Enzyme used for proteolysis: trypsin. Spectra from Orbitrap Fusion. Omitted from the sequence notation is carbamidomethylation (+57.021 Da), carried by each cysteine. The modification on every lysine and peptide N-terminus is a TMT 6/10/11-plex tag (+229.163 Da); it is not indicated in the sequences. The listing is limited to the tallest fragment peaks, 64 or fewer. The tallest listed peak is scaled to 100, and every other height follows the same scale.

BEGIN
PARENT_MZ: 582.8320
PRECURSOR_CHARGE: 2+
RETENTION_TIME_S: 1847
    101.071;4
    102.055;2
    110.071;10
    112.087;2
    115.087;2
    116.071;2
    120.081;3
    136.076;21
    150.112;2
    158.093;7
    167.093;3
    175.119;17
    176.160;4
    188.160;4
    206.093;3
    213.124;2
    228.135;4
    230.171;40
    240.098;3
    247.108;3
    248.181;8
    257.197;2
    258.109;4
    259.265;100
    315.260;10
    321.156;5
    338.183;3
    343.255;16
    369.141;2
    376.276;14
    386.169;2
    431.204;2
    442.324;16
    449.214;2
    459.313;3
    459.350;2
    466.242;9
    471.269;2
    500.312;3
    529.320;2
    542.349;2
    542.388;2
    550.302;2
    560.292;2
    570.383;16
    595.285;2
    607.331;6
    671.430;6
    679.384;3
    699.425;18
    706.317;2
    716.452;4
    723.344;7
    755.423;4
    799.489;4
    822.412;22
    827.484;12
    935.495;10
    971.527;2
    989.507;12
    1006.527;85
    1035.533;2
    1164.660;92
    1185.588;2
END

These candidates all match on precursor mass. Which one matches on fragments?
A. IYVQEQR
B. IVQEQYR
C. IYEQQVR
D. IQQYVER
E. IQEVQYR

Best fit: B

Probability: 0.99
What each peak is: 1164.660 [precursor]; 230.171 [tag ion]; 822.412 [y6]; 136.076 [imm(Y)]; 699.425 [b4]; 175.119 [y1]; 570.383 [b3]; 442.324 [b2]; 343.255 [b1]; 827.484 [b5]; 315.260 [a1]; 466.242 [y3]; 723.344 [y5]; 158.093 [y1-NH3]; 671.430 [a4]; 321.156 [y2-NH3]; 101.071 [imm(Q)]; 799.489 [a5]; 338.183 [y2]; 102.055 [imm(E)]; 595.285 [y4]; 112.087 [imm(R-NH3)]; 449.214 [y3-NH3]; 386.169 [int QEQ]; 706.317 [y5-NH3]; 542.388 [a3]